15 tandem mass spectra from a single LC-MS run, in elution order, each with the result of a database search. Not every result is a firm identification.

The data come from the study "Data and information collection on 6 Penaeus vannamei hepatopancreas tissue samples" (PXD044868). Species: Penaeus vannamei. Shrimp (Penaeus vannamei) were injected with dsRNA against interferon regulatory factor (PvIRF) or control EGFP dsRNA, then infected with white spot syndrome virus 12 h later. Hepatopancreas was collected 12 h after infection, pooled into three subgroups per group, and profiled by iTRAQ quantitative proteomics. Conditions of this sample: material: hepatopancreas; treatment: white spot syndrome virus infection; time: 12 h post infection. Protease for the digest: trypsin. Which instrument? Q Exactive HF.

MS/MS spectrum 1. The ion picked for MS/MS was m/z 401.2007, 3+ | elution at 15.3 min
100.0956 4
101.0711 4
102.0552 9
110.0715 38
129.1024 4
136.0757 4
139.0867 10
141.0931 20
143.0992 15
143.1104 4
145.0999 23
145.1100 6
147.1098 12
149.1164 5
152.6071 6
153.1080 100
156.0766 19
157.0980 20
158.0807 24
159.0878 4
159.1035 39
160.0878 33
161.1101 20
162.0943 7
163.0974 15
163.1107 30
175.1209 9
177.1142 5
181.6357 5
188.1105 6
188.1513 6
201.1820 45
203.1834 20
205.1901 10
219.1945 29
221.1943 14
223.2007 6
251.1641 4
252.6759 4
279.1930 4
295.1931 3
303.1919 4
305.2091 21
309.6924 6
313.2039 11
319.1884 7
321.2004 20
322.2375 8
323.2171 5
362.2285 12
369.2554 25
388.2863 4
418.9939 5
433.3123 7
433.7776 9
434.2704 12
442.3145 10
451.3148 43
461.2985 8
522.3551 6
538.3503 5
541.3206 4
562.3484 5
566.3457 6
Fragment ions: no assignments
Peptide call: not identified

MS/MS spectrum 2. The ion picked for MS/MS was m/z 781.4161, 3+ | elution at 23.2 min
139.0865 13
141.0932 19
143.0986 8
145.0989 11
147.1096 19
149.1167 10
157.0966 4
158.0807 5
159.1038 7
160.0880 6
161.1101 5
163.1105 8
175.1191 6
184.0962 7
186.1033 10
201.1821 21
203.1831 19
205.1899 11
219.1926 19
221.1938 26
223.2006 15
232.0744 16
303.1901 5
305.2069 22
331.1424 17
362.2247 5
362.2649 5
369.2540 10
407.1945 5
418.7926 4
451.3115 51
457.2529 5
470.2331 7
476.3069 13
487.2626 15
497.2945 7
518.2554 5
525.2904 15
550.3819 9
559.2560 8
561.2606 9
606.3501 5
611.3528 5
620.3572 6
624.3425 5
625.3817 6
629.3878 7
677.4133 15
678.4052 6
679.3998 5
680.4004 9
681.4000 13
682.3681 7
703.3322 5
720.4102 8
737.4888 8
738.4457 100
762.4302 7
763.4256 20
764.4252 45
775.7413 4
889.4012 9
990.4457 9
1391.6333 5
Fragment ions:
- y1, 175.1191
- b1^2, 369.2540
- b2^2, 418.7926
- y4-17, 470.2331
- b3^2, 476.3069
- y4, 487.2626
- b6-18^2, 611.3528
- b6^2, 620.3572
- y6, 703.3322
- precursor-17^3, 775.7413
- y8, 889.4012
- y9, 990.4457
- y13, 1391.6333
Peptide call: [+304.2054]-K[+304.2054]VDNSSLTGESEPQSR, probable
Monoisotopic mass: 2341.2335 Da; Order taken from the database: N4-S6, G9-E10, S11-E12, P13-S15

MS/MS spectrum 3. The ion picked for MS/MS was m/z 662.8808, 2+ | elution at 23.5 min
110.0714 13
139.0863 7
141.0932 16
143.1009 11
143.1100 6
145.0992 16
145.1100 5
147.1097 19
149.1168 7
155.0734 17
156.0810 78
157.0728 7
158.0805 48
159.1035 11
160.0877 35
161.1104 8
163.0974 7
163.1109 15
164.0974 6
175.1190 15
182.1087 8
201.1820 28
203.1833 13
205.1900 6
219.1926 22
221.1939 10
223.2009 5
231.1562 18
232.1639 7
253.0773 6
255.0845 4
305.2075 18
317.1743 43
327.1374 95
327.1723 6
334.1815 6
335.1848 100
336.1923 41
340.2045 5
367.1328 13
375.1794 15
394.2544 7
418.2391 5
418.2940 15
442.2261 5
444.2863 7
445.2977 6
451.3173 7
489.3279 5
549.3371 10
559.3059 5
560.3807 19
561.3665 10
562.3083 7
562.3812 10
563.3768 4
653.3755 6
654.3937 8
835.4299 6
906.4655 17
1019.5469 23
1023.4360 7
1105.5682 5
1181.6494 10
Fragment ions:
- y1, 175.1190
- y4, 418.2391
- b1, 418.2940
- b2, 489.3279
- a3, 562.3812
- precursor-18^2, 653.3755
- y8, 835.4299
- y9, 906.4655
Peptide call: [+304.2054]-LATQTSSVGR isolated at M+1, possible

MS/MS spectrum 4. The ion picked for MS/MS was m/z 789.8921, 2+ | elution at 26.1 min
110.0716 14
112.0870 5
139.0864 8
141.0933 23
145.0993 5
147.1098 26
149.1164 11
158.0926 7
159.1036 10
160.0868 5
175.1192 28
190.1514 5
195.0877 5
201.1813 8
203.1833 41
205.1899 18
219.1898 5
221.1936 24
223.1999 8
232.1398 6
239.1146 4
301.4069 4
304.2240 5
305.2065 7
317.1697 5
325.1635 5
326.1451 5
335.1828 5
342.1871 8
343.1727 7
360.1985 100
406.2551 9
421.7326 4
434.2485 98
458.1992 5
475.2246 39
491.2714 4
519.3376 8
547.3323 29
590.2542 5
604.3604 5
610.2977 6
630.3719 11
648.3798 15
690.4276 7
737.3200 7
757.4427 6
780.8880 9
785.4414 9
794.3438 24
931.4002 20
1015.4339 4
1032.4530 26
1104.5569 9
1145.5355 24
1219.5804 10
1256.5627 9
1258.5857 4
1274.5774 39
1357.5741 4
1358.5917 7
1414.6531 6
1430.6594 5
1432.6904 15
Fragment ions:
- immonium H, 110.0716
- immonium R-17, 112.0870
- y1-17, 158.0926
- y1, 175.1192
- int. HG, 195.0877
- y2, 232.1398
- int. TH, 239.1146
- y3-18, 342.1871
- y3-17, 343.1727
- y3, 360.1985
- a1, 406.2551
- b5^2, 421.7326
- b1, 434.2485
- y4-17, 458.1992
- y4, 475.2246
- a2, 519.3376
- b2, 547.3323
- y5, 590.2542
- b8^2, 610.2977
- b3-18, 630.3719
- b3, 648.3798
- y6, 737.3200
- precursor-18^2, 780.8880
- b4, 785.4414
- y7, 794.3438
- y8, 931.4002
- y9-17, 1015.4339
- y9, 1032.4530
- b7, 1104.5569
- y10, 1145.5355
- b8, 1219.5804
Peptide call: [+304.2054]-EITHGFDDQGR, confident
Monoisotopic mass: 1577.7741 Da; Order taken from the database: none

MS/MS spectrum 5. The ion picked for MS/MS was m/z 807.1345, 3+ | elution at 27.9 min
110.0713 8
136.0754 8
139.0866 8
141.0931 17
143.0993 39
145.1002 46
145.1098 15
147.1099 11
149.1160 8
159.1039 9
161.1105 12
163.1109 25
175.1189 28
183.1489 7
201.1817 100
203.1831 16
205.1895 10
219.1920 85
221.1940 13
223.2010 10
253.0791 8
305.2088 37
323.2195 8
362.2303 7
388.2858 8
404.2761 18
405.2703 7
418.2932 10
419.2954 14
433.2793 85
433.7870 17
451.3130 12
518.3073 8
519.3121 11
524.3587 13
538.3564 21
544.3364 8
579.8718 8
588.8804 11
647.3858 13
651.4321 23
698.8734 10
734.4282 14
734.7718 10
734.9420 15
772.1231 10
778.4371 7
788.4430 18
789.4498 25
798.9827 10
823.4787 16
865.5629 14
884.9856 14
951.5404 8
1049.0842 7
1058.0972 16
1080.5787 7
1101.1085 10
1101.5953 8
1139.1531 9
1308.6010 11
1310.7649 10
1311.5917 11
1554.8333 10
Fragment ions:
- immonium Y, 136.0754
- a1, 405.2703
- b4^2, 538.3564
- b5-18^2, 579.8718
- b5^2, 588.8804
- y3, 651.4321
- b7^2, 734.9420
- y5, 823.4787
- b2, 865.5629
- b10^2, 884.9856
- y6, 951.5404
- y7, 1080.5787
- y11, 1554.8333
Peptide call: [+304.2054]-QK[+304.2054]PITYEQGDK[+304.2054]LS, confident
Monoisotopic mass: 2418.3887 Da; Order taken from the database: Q1-K2, P3-I4, G9-D10, K11-S13

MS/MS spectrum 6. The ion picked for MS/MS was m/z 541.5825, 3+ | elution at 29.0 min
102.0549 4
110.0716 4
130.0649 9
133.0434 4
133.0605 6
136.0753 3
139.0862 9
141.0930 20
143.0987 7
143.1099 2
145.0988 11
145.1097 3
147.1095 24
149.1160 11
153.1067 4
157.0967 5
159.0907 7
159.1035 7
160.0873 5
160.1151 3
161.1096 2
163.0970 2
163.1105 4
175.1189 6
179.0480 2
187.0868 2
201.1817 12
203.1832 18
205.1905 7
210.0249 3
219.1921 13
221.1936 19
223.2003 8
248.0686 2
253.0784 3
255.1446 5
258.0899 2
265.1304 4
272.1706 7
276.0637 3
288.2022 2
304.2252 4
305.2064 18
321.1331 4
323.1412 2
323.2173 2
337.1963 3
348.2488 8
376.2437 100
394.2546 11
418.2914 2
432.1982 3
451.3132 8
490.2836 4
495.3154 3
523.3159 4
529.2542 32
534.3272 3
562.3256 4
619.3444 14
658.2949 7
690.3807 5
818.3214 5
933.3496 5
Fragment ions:
- immonium E, 102.0549
- immonium C(cam), 133.0434
- immonium W, 159.0907
- y1, 175.1189
- int. N[+0.9840]C[+57.0215]-28, 248.0686
- y2-17, 255.1446
- int. PC[+57.0215], 258.0899
- y4^2, 265.1304
- y2, 272.1706
- int. N[+0.9840]C[+57.0215], 276.0637
- y5-17^2, 321.1331
- a1, 348.2488
- b1, 376.2437
- y3, 432.1982
- y4, 529.2542
- a2, 534.3272
- b2, 562.3256
- b3, 619.3444
- y5, 658.2949
- b4, 690.3807
- y6, 818.3214
- y7, 933.3496
Peptide call: [+304.2054]-AWGAN[+0.9840]C[+57.0215]EPC[+57.0215]PR, confident
Monoisotopic mass: 1621.7284 Da; Order taken from the database: none

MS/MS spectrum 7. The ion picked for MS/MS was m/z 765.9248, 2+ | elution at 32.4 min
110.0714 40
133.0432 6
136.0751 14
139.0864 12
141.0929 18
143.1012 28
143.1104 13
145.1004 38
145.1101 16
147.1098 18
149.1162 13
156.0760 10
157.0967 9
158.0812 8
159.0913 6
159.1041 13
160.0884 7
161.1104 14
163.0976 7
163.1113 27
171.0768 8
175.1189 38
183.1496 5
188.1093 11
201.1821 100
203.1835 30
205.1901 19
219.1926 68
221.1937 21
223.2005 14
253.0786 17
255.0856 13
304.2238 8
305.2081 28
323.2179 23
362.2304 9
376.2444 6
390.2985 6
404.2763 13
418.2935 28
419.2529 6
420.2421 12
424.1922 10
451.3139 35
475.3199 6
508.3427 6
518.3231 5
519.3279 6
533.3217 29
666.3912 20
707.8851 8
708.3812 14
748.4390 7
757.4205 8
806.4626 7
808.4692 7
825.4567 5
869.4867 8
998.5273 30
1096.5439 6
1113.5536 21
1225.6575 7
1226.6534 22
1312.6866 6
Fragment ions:
- immonium H, 110.0714
- y1, 175.1189
- a1, 390.2985
- b1, 418.2935
- y3-17, 424.1922
- b2, 533.3217
- precursor-17^2, 757.4205
- y7, 869.4867
- y8, 998.5273
- y9, 1113.5536
Peptide call: [+304.2054]-LN[+0.9840]ELTTIHER, possible

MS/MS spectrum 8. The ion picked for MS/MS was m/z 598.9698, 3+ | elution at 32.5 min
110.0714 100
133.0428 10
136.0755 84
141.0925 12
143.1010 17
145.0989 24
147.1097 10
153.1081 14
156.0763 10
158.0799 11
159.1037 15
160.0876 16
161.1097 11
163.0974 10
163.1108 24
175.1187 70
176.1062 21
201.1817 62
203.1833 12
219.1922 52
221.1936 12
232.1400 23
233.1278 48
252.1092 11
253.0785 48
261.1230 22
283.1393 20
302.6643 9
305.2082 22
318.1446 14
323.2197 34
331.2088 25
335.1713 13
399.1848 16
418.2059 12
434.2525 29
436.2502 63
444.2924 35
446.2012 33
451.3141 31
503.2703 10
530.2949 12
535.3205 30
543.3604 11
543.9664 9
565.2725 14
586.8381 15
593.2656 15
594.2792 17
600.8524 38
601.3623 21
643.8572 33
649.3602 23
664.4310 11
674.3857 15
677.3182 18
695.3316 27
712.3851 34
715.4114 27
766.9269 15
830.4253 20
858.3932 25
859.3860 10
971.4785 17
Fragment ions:
- y1, 175.1187
- y2, 232.1400
- y3, 331.2088
- b1, 436.2502
- y4, 444.2924
- b2, 535.3205
- y5, 543.3604
- b3, 649.3602
- y7, 715.4114
Peptide call: [+304.2054]-MVNSNDDN[+0.9840]GVIVGR, possible

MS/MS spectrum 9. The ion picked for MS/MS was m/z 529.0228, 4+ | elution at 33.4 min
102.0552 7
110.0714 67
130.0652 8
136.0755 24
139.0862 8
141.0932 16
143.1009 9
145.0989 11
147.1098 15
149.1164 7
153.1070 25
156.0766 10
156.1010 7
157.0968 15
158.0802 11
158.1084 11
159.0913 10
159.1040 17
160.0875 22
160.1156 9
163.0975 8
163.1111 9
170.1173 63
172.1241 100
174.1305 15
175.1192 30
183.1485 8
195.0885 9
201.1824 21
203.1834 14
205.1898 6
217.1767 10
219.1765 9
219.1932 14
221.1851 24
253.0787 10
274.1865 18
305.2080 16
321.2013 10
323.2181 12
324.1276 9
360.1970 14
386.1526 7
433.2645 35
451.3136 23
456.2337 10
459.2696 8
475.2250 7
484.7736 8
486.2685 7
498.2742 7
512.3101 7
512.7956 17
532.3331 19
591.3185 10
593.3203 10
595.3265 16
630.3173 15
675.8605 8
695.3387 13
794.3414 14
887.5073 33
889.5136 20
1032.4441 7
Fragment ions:
- immonium E, 102.0552
- immonium H, 110.0714
- y1, 175.1192
- y3, 360.1970
- b1, 433.2645
- y4, 475.2250
- b6^2, 484.7736
- b2, 532.3331
- y7, 794.3414
- y9, 1032.4441
Peptide call: [+304.2054]-QVIGHEITHGFDDQGR, confident
Monoisotopic mass: 2112.0655 Da; Order taken from the database: I3-E6, T8-H9, G10-D12, Q14-G15

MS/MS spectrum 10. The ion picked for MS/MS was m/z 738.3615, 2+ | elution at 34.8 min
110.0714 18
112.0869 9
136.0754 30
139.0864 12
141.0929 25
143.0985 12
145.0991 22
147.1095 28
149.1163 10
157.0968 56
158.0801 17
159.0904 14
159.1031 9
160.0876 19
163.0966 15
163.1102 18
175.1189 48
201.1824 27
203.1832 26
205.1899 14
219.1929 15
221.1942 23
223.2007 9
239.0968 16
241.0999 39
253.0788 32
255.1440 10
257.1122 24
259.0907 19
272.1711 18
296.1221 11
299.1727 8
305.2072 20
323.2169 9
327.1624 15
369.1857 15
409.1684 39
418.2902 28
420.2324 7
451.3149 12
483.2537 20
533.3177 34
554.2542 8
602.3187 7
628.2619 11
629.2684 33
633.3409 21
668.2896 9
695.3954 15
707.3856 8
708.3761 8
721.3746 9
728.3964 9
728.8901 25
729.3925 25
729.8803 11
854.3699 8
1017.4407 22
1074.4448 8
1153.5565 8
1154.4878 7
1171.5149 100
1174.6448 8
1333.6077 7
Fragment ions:
- immonium R-17, 112.0869
- immonium Y, 136.0754
- immonium W, 159.0904
- y1, 175.1189
- y4, 554.2542
- y5, 668.2896
- y6, 854.3699
- y7, 1017.4407
- y8, 1074.4448
Peptide call: [+304.2054]-PGYWNYSER, probable
Monoisotopic mass: 1474.7148 Da; Order taken from the database: Y6-E8

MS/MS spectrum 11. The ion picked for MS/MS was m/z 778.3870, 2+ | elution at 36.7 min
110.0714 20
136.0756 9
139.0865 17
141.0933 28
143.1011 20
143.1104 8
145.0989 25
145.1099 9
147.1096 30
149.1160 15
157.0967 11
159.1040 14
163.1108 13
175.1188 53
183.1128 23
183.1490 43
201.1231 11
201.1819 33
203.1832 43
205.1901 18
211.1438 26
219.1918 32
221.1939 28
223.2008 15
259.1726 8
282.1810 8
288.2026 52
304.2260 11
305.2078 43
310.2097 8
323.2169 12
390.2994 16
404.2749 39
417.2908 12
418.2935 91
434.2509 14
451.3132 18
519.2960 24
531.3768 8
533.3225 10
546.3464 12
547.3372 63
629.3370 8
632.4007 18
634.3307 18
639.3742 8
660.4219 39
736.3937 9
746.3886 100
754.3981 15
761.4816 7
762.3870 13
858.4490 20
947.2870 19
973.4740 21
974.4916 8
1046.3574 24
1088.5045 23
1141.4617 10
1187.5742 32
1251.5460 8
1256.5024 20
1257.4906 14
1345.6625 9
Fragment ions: no assignments
Peptide call: unassigned

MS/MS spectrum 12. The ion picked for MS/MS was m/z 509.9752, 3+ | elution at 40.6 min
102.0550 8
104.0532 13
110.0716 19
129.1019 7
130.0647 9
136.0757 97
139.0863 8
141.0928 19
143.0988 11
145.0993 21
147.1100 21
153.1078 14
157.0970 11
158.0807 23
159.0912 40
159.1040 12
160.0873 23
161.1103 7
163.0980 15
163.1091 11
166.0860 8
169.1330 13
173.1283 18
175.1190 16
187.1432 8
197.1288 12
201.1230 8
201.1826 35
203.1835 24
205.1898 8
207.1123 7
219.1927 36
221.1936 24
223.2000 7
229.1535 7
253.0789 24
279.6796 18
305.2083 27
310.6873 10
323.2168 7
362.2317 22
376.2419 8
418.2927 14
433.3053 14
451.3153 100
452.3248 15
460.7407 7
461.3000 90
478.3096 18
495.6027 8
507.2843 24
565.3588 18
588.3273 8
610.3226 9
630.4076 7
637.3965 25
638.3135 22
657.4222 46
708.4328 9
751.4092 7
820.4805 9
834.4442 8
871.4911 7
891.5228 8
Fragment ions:
- immonium Y, 136.0757
- immonium W, 159.0912
- tag ion, 305.2083
- y2-17^2, 310.6873
- b1, 362.2317
- a2, 433.3053
- y1, 451.3153
- b2, 461.3000
- y2, 637.3965
- b4, 657.4222
- y3, 708.4328
- b5, 820.4805
- y4, 871.4911
- b6, 891.5228
Peptide call: [+304.2054]-GVPVYAWK[+304.2054], confident
Monoisotopic mass: 1526.9071 Da; Order taken from the database: P3-V4

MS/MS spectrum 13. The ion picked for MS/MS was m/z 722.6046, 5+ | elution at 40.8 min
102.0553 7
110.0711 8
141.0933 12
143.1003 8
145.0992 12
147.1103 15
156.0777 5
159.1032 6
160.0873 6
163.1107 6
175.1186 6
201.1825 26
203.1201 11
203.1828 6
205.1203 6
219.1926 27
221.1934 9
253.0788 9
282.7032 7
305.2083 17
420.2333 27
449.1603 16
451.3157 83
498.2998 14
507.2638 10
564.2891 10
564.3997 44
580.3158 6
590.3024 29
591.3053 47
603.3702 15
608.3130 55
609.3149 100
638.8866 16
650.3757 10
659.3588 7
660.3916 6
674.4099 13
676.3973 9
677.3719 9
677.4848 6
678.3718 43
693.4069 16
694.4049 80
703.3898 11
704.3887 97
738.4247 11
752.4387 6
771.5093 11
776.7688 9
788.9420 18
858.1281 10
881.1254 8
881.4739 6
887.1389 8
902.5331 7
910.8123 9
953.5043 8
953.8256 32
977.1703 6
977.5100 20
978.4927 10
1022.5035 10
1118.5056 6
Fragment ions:
- immonium E, 102.0553
- y2^2, 282.7032
- y1, 451.3157
- b3^2, 498.2998
- y2, 564.3997
- b5^2, 603.3702
- b6^2, 638.8866
- b7^2, 674.4099
- int. K[+304.2054]DE, 677.3719
- y3, 677.4848
- int. K[+304.2054]DE M+1, 678.3718
- b8-17^2, 694.4049
- b13^3, 738.4247
- b14^3, 776.7688
- b10^2, 788.9420
- b16^3, 858.1281
- b17^3, 887.1389
- b18^3, 910.8123
- b19^3, 953.8256
- b20^3, 977.5100
Peptide call: [+304.2054]-EK[+304.2054]EPIAAGGDFGK[+304.2054]DEDSAEALLK[+304.2054] isolated at M+2, confident
Monoisotopic mass: 3605.9863 Da; Order taken from the database: E1-E3, P4-I5, G8-D10, F11-K13, E15-D16

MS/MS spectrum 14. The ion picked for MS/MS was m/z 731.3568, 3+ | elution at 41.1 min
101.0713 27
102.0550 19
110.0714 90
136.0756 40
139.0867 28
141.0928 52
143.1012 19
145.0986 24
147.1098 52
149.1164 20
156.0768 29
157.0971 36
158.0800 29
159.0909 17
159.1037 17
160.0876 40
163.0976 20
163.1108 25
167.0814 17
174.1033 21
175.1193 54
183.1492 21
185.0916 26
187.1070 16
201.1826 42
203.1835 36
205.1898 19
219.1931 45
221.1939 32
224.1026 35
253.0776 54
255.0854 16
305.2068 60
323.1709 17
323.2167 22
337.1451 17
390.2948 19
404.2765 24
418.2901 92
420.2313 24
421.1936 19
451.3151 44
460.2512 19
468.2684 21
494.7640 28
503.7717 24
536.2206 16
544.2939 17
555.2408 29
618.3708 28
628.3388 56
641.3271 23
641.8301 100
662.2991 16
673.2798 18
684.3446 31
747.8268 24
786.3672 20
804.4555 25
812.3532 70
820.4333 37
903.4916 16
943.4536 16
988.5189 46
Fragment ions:
- immonium Q, 101.0713
- immonium E, 102.0550
- immonium H, 110.0714
- immonium Y, 136.0756
- b8^2, 662.2991
- b10^2, 747.8268
- b11^2, 812.3532
- b5, 943.4536
Peptide call: [+304.2054]-EMYSQHQDGNEPIQVL, unlikely

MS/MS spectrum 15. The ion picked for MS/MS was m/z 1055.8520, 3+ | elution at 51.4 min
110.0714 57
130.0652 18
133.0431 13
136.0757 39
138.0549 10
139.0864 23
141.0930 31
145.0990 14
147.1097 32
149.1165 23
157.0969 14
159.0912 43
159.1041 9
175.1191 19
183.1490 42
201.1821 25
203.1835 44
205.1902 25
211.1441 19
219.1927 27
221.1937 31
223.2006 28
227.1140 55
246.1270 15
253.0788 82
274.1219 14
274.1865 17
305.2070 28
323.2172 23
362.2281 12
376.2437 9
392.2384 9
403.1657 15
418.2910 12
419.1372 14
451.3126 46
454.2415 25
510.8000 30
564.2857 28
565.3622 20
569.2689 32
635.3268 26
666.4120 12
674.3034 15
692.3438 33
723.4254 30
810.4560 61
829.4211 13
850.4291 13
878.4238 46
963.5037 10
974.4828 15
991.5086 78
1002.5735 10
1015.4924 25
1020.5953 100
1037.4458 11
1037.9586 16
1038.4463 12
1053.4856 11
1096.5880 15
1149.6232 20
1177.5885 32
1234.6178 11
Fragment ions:
- immonium C(cam), 133.0431
- immonium Y, 136.0757
- immonium W, 159.0912
- b1, 392.2384
- y1, 451.3126
- y7^2, 510.8000
- b3, 564.2857
- y2, 565.3622
- y3, 666.4120
- b4, 692.3438
- y4, 723.4254
- y5, 810.4560
- a5, 850.4291
- b5, 878.4238
- b6-17, 974.4828
- b6, 991.5086
- y7-18, 1002.5735
- y7, 1020.5953
- y8, 1149.6232
- b7, 1177.5885
- b8, 1234.6178
Peptide call: [+304.2054]-SGDQWLWGGN[+0.9840]SSYC[+57.0215]LEPISGTNK[+304.2054], possible / [+304.2054]-SGDQWLWGGNSSYC[+57.0215]LEPISGTNK[+304.2054] isolated at M+1, possible